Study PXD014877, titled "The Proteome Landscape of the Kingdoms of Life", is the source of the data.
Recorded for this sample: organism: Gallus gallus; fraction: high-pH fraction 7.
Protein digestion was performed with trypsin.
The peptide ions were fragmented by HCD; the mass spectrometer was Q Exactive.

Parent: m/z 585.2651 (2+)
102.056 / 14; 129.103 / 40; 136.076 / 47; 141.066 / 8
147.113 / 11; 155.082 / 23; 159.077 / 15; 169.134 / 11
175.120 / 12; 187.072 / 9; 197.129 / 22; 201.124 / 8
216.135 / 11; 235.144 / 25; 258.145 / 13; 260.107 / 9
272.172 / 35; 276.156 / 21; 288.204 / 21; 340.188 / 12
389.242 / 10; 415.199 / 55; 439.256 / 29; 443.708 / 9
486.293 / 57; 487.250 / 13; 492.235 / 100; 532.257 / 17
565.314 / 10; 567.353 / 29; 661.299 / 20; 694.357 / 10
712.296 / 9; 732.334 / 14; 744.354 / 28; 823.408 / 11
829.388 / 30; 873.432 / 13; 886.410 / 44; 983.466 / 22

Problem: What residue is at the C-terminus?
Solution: Arginine, symbol R.

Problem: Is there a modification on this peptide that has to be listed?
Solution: No, none.

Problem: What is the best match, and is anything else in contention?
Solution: GEPGPAEMEPR [0.99]

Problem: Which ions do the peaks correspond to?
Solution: 102.056 Imm-E, 155.082 internal-PG, 159.077 a2, 175.120 y1, 187.072 b2, 272.172 y2, 415.199 y7++, 443.708 y8++, 492.235 y9++, 532.257 y4, 661.299 y5, 732.334 y6, 829.388 y7, 886.410 y8, 983.466 y9